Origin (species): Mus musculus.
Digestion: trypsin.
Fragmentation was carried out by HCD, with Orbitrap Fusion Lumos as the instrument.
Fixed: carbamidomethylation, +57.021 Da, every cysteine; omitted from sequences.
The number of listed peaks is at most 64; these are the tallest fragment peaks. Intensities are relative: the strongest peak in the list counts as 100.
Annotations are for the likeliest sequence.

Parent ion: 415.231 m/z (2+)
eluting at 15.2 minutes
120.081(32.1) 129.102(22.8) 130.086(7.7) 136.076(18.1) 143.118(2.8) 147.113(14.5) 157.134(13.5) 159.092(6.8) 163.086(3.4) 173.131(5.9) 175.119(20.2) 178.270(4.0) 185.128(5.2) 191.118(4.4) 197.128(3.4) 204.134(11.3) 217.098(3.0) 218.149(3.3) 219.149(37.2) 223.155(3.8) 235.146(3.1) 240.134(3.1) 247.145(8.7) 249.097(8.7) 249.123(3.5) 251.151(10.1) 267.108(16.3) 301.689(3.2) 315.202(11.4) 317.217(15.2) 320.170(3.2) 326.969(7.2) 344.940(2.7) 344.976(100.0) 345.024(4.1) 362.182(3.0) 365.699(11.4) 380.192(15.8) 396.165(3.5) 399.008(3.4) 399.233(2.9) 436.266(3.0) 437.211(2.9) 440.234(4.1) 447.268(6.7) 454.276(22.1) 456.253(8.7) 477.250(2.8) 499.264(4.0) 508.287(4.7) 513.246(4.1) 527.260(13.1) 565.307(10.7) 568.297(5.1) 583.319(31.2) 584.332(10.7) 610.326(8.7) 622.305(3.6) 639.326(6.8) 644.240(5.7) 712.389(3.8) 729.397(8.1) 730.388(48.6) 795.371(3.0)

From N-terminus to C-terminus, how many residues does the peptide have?
Residues: 7.

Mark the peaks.
120.081 -> immonium F | 129.102 -> y1-H2O | 130.086 -> y1-NH3 | 147.113 -> y1 | 204.134 -> y2 | 219.149 -> a2 | 247.145 -> b2 | 317.217 -> y3 | 362.182 -> internal EHI-H2O | 365.699 -> y6^2 | 380.192 -> internal EHI | 436.266 -> y4-H2O | 437.211 -> internal EHIG | 454.276 -> y4 | 513.246 -> b4 | 527.260 -> internal FEHI | 565.307 -> y5-H2O | 583.319 -> y5 | 730.388 -> y6

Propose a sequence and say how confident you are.
VFEHIGK - confident, 99%

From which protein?
Catalase (Cat, P24270), residues 99 to 105; it is shared, with other genes numbering 1.

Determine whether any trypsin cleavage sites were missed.
None present.

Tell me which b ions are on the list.
b2 and b4.